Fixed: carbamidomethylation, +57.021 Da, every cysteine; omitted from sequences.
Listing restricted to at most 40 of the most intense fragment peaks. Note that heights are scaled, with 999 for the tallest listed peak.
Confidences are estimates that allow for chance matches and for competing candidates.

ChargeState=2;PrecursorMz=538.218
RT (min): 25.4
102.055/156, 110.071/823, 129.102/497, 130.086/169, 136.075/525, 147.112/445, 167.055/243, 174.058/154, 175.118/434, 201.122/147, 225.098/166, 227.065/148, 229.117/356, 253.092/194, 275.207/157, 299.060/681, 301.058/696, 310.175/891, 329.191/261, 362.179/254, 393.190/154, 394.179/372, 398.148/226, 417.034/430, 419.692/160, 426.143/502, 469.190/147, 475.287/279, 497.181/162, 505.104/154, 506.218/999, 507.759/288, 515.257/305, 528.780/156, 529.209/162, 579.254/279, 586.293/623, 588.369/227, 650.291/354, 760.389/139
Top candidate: [Acetyl]-MDHAADAM[Oxidation]R
Estimated confidence: high, 99%
PTMs: acetylation on the N-terminus and oxidation on M8 | Chemical formula: C41H66N14O16S2 | Calculated monoisotopic mass: 1074.4223 Da | Share of listed intensity explained: 45% | From protein: Fructose-1,6-bisphosphatase, cytosolic (AXG93_4491s1030, A0A176WS00) | Location: 1-9 | Protein's organism: Marchantia polymorpha | Measured neutral mass: 1074.421 Da | Residues the ladder does not order: A5-D6, A7-M8
Annotation:
parent-CH4SO^2 506.218
H immonium 110.071
y6-CH4SO 586.293
b3 426.143
y1 175.118
y7^2 394.179
y6 650.291
y5-CH4SO 515.257
y5 579.254
y3-CH4SO 329.191
y7-CH4SO^2 362.179
a3 398.148
b4 497.181
parent-H2O^2 529.209
y3 393.190
b1 174.058

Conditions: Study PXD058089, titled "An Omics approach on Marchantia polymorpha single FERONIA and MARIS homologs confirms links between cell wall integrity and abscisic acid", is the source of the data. The sample comes from Marchantia polymorpha. Sample conditions: run type: fraction series; material: thallus with rhizoids; pooled conditions: Tak-1, Tak-2, Mpfer-1, Mpmri-1; extract: strong cation exchange fractionation; fraction: SCX fraction 5. Proteolytic enzyme: trypsin. How were the spectra acquired? On Q Exactive Plus, using HCD.